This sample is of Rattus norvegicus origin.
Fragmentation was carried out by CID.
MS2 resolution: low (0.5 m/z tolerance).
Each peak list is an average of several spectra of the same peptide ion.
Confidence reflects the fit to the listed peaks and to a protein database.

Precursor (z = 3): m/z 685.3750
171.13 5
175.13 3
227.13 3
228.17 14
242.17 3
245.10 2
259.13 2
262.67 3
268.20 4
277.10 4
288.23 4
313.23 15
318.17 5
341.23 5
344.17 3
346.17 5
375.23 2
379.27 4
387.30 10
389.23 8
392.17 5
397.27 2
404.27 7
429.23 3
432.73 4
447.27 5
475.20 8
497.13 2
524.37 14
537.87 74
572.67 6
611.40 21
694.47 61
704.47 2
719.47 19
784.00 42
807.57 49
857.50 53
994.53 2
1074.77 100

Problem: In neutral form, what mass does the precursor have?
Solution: Mass (neutral) 2053.103 Da, computed as (m/z − 1.00728) × 3.

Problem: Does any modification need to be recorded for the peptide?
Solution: Yes, the peptide carries oxidation on M5.

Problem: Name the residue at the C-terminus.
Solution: Arginine [R].

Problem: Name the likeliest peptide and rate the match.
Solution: VAGLM[+15.9949]EDTFPGLLGLHVLR
ID confidence: 99%

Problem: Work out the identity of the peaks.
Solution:
y(1) 175.13
y(2) 288.23
y(3) 387.30
y(4) 524.37
y(4)(2+) 262.67
y(6) 694.47
y(7) 807.57
y(7)(2+) 404.27
y(10) 1074.77
y(10)(2+) 537.87
y(11)(2+) 611.40
y(13)(2+) 719.47
y(14)(2+) 784.00
y(15)(2+) 857.50
b(2) 171.13
b(3) 228.17
b(4) 341.23
a(4) 313.23

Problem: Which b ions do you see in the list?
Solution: b2, b3 and b4.